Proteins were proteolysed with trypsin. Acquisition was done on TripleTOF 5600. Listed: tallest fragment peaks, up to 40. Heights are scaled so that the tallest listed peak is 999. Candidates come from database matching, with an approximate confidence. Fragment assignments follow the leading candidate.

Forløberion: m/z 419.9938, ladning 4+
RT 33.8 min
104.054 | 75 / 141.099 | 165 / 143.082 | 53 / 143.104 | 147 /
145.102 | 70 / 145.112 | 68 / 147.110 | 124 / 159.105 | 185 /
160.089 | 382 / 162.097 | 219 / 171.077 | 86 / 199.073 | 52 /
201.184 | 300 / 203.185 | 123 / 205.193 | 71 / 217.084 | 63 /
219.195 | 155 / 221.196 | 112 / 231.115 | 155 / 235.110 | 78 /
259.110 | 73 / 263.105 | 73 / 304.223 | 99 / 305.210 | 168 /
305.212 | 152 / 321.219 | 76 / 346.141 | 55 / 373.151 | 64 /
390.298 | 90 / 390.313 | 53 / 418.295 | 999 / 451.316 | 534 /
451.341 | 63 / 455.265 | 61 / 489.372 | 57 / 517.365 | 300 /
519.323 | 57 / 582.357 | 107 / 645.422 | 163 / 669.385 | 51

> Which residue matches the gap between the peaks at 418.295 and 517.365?
Peak-to-peak difference 99.070; matches valine (V), residue mass 99.068.

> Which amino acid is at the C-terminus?
The residue is lysine (K).

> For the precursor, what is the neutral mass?
Neutral mass = 4 × (m/z − 1.00728) = 1675.946 Da.

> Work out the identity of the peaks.
y1+ +K[+304.2054] (451.316), y2+ +M (582.357), y3+ +S (669.385), b1+ +[+304.2054]-L (418.295), b2+ +V (517.365), b3+ +Q (645.422), a1+ (390.298), a2+ (489.372), Imm-M (104.054), tag ion (305.212)

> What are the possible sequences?
- [+304.2054]-LVQFDTSMK[+304.2054]: 99%

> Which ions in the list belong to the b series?
b1, b2 and b3.